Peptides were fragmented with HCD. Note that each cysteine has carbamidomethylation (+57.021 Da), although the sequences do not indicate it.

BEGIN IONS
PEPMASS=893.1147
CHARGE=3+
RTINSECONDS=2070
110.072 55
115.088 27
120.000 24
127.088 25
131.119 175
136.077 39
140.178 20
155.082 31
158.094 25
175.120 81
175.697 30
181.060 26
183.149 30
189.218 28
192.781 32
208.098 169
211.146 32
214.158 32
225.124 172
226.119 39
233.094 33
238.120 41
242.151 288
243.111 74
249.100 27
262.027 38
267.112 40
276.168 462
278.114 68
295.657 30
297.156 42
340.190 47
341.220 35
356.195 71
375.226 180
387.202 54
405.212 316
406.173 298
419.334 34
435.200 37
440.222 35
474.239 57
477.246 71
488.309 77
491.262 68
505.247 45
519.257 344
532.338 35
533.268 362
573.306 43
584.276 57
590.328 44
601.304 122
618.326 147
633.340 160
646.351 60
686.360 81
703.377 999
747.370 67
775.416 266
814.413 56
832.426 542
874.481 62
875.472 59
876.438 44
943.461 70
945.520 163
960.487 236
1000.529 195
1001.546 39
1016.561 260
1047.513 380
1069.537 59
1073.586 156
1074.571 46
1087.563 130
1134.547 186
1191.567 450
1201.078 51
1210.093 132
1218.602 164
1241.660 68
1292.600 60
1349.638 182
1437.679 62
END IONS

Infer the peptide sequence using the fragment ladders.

Precursor: m/z 893.1147; charge: 3+; neutral mass: 2676.322 Da.

y ladder, starting at 19.018 for water plus a proton, read from the C-terminus:
y1 175.120: +156.102 = R
y2 276.168: +101.048 = T
y3 405.212: +129.044 = E
y4 533.268: +128.056 = Q
y5 646.351: +113.083 = L/I
y6 703.377: +57.026 = G
y7 832.426: +129.049 = E
y8 960.487: +128.061 = Q
y9 1047.513: +87.026 = S
y10 1134.547: +87.034 = S
y11 1191.567: +57.020 = G
y12 1292.600: +101.033 = T
y13 1349.638: +57.038 = G
From the last y ion to the whole peptide (MH+): 1327.69 = unidentified residues

b series, reading in from the N-terminus, initial value a proton (1.007):
b2 242.151: +241.144 = a gap that may be L/I + Q (this step gives no order)
b? 775.416: +533.265 = unidentified residues
b? 874.481: +99.065 = V
b? 945.520: +71.039 = A
b? 1016.561: +71.041 = A
b? 1073.586: +57.025 = G
b? 1241.660: +168.074 = a gap that may be A + P (this step gives no order)

Joining the ladders at b 1241.660 and y 1349.638: 87.04 = S

Combined: <241.144><533.265>VAAG<168.074>SGTGSSQEGLQETR. These steps give only the mass of each gap. Read L as L or I.

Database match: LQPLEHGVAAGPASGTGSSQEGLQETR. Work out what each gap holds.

LQ accounts for the 241.144 gap (calc. 241.143).
PLEHG accounts for the 533.265 gap (calc. 533.260).
PA accounts for the 168.074 gap (calc. 168.090).
Total: 2676.310 Da calculated, 2676.322 Da from the precursor.

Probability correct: 0.99
Ion assignments: 175.120 is y1, 276.168 is y2, 405.212 is y3, 533.268 is y4, 646.351 is y5, 703.377 is y6, 832.426 is y7, 960.487 is y8, 1047.513 is y9, 1134.547 is y10, 1191.567 is y11, 1292.600 is y12, 1349.638 is y13, 1218.602 is y25++, 242.151 is b2, 775.416 is b7, 874.481 is b8, 945.520 is b9, 1016.561 is b10, 1073.586 is b11, 1241.660 is b13, 158.094 is y1-NH3, 387.202 is y3-H2O, 686.360 is y6-NH3, 814.413 is y7-H2O, 943.461 is y8-NH3, 1210.093 is y25-NH3++, 225.124 is b2-NH3, 214.158 is a2, 127.088 is internal GP-CO, 155.082 is internal GP, 183.149 is internal PL-CO, 211.146 is internal PL, 226.119 is internal QP, 249.100 is internal EH-H2O, 267.112 is internal EH, 297.156 is internal AAGP, 340.190 is internal PLE, 477.246 is internal PLEH, 633.340 is internal PLEHGV, 110.072 is imm(H)